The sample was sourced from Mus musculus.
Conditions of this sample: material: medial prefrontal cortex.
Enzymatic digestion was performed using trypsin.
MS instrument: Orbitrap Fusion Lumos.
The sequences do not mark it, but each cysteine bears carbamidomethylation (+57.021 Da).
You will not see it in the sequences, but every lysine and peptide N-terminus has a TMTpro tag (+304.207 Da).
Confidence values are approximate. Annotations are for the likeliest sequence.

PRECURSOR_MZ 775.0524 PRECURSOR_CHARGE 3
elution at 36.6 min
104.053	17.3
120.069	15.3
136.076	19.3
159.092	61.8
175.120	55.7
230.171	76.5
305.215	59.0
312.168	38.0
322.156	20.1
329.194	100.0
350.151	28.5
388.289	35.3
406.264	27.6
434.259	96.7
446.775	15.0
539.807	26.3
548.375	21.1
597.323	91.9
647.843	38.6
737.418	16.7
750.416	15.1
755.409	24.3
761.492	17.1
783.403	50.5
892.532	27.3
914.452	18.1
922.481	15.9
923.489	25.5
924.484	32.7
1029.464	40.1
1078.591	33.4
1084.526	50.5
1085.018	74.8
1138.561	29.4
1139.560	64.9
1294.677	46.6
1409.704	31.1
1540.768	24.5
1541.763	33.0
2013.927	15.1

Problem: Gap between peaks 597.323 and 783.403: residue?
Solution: Here the gap is 186.080, a match for tryptophan (W) with its residue mass of 186.079.

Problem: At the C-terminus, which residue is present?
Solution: Arginine, symbol R.

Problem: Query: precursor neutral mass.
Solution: It comes to 2322.135 Da, via (m/z − 1.00728) × 3.

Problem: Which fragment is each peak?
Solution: [(104.053, "imm M"), (136.076, "imm Y"), (159.092, "imm W"), (175.120, "y1+"), (305.215, "intact tag"), (312.168, "y3-NH3+"), (322.156, "YW-CO internal"), (329.194, "y3+"), (350.151, "YW internal"), (406.264, "a1+"), (434.259, "b1+"), (446.775, "y5++"), (539.807, "y7++"), (597.323, "b2+"), (647.843, "y9++"), (750.416, "GEMK internal"), (755.409, "a3+"), (761.492, "y4+"), (783.403, "b3+"), (892.532, "y5+"), (914.452, "b4+"), (1029.464, "b5+"), (1078.591, "y7+"), (1294.677, "y9+"), (1409.704, "y10+"), (1540.768, "y11+"), (1541.763, "y11+ M+1")]

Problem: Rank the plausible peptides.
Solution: {"EYWMDSEGEMKPGR": "99%"}